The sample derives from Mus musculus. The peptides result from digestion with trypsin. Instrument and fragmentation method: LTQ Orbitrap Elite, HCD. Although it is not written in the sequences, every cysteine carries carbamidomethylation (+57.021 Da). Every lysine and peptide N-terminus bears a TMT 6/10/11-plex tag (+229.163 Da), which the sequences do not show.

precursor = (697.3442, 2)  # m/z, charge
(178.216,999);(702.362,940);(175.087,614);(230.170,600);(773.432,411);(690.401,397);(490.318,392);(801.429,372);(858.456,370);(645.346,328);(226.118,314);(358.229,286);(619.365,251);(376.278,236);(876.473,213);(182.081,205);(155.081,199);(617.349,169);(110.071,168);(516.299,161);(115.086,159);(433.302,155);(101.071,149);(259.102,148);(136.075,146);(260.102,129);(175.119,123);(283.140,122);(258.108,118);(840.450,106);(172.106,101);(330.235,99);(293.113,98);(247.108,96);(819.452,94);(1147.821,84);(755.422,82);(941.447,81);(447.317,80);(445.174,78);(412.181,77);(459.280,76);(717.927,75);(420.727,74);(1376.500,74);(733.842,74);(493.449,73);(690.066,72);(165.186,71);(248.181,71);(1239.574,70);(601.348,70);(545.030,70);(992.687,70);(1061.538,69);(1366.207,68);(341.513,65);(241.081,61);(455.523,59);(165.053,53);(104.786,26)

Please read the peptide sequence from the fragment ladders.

From precursor m/z 697.3442 and charge 2+, the neutral mass comes to 1392.674 Da.

Stepping through the b ions from the N-terminus, beginning from a proton (1.007):
b1 358.229: +357.222 = Q with the terminal +229.16
b2 459.280: +101.051 = T
b3 516.299: +57.019 = G
b4 645.346: +129.047 = E
b5 702.362: +57.016 = G
b6 801.429: +99.067 = V
b7 858.456: +57.027 = G
The whole peptide (MH+ - H2O) lies 517.21 above the last b ion, matching an open gap

What the steps support is QTGEGVG<gap 517.21>; they leave the rest open.

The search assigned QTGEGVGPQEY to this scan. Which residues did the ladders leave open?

517.21 = PQEY (calculated 517.217)
Total: 1392.672 Da calculated, 1392.674 Da from the precursor.

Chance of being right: 99%
Annotated peaks:
mz,ion
702.362,b5
230.170,cleaved tag
773.432,a6
801.429,b6
858.456,b7
645.346,b4
358.229,b1
182.081,y1
617.349,a4
516.299,b3
101.071,Imm-Q
136.075,Imm-Y
283.140,internal-GPQ
840.450,b7-H2O
330.235,a1
293.113,y2-H2O
412.181,internal-GPQE
459.280,b2